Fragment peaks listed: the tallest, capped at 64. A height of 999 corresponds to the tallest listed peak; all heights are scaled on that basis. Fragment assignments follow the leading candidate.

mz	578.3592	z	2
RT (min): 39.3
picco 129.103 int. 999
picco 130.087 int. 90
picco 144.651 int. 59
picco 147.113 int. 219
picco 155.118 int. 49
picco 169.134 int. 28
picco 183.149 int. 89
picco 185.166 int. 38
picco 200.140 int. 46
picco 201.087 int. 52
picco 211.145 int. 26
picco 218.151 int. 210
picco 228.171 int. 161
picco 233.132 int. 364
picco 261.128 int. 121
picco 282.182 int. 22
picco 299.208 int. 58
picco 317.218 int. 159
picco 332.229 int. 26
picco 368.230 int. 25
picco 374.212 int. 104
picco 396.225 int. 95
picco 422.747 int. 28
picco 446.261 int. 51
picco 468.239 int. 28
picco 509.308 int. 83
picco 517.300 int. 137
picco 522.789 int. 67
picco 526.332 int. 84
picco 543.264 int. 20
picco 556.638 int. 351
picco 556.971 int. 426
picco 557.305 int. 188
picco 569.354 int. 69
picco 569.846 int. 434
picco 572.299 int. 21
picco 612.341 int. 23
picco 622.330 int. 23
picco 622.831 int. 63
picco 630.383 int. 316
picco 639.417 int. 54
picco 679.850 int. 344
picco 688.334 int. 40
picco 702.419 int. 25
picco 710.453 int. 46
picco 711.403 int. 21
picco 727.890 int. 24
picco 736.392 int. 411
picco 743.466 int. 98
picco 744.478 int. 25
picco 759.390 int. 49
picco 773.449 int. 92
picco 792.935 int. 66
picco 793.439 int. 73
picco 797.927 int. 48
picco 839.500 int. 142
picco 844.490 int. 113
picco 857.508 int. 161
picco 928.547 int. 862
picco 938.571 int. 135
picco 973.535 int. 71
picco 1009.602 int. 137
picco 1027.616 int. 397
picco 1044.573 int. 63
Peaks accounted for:
129.103 → y(1)-H2O
130.087 → y(1)-NH3
147.113 → y(1)
200.140 → y(2)-H2O
201.087 → int. AE
211.145 → b(2)-NH3
218.151 → y(2)
228.171 → b(2)
282.182 → b(3)-NH3
299.208 → b(3)
317.218 → y(3)
396.225 → b(4)-NH3
446.261 → y(4)
509.308 → b(5)-NH3
517.300 → y(5)
526.332 → b(5)
569.354 → precursor-H2O++
569.846 → precursor-NH3++
630.383 → y(6)
639.417 → b(6)
710.453 → b(7)
743.466 → y(7)
839.500 → b(8)
857.508 → y(8)
928.547 → y(9)
938.571 → b(9)
1009.602 → b(10)
1027.616 → y(10)
Likeliest peptide: KVANIIAEVAK, probability 0.99
Chemical formula: C52H94N14O15
Monoisotopic mass: 1154.7023 Da
Matched intensity: 60%
Protein's organism: Homo sapiens
Neutral mass: 1154.704 Da
Order not shown by the fragments: none

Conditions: Derived from Homo sapiens. Note that fragmentation was by HCD.